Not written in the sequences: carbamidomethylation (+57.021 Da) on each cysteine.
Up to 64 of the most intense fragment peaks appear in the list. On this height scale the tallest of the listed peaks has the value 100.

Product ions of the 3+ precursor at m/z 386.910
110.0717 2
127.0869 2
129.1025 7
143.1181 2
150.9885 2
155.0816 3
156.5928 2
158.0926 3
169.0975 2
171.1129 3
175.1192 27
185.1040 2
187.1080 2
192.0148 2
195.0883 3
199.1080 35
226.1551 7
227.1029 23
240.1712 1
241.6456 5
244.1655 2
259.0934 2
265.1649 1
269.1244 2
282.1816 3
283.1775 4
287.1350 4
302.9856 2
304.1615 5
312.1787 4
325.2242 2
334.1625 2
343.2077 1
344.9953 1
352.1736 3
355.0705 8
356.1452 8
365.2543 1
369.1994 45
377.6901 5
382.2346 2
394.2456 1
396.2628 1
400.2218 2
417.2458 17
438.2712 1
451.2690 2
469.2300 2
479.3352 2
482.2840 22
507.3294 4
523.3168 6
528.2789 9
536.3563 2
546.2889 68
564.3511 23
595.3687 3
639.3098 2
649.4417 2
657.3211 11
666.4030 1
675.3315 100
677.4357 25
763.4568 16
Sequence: LGPKPALIGHR (prob. 99%)
PTMs: none; Formula: C53H91N17O12; Monoisotopic mass: 1157.7033 Da; Protein match: Glycerophosphodiester phosphodiesterase domain-containing protein 5 (GDPD5, Q8WTR4); Location: 224-234; Protein's organism: Homo sapiens; Measured neutral mass: 1157.708 Da; Stretches of unproven order: P3-K4
Peaks accounted for:
110.07,imm(H)
143.12,a2+
156.59,y2++
158.09,y1-NH3+
171.11,b2+
175.12,y1+
185.10,y3++
240.17,a3+
241.65,y4++
282.18,int(PAL)
283.18,int(GPK)
312.18,y2+
352.17,y3-NH3+
369.20,y3+
382.23,y7++
394.25,int(PKPA)
396.26,b4+
482.28,y4+
507.33,int(PKPAL)
523.32,y10++
536.36,a6+
564.35,b6+
595.37,y5+
649.44,a7+
666.40,y6+
677.44,b7+
763.46,y7+

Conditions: Taxonomy: Homo sapiens. Tandem mass spectra were obtained by HCD.